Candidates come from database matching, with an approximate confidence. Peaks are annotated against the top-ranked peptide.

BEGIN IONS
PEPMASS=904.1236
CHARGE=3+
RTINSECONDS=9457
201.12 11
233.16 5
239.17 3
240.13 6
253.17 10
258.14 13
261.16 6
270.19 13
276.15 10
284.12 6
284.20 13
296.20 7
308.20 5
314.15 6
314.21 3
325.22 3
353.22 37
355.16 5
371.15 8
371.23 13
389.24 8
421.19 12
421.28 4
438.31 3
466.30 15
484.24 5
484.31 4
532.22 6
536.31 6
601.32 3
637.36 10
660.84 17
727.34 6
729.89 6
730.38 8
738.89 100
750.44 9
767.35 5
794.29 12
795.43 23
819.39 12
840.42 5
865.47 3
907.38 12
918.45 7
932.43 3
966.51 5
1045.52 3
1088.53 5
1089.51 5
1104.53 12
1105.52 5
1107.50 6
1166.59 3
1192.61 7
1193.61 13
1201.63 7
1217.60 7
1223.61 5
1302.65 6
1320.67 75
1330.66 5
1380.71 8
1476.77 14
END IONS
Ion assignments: 201.12 is internal IS | 233.16 is internal FL-CO | 258.14 is y2-H2O | 261.16 is internal FL | 270.19 is internal LR | 276.15 is y2 | 284.12 is internal PGE | 284.20 is b3 | 296.20 is internal IIS-H2O | 314.21 is internal IIS | 353.22 is b4-H2O | 355.16 is internal PGEA | 371.23 is b4 | 389.24 is y3 | 421.19 is internal C[+47.9847]LR | 466.30 is b5-H2O | 484.31 is b5 | 536.31 is y4 | 637.36 is y5 | 660.84 is y12++ | 729.89 is y13-H2O++ | 730.38 is y13-NH3++ | 738.89 is y13++ | 750.44 is y6 | 795.43 is y14++ | 865.47 is y7 | 966.51 is y8 | 1105.52 is y19-NH3++ | 1166.59 is y10 | 1223.61 is y11 | 1302.65 is y12-H2O | 1320.67 is y12 | 1476.77 is y13
Shortlist:
  GIISILDEEC[+47.9847]LRPGEATDLTFLEK (0.80)
Observed mass: 2709.349 Da

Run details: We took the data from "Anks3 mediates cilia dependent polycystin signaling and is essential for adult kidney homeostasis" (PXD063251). The analysed material came from Mus musculus. enzyme=trypsin. These spectra were measured on Q Exactive Plus.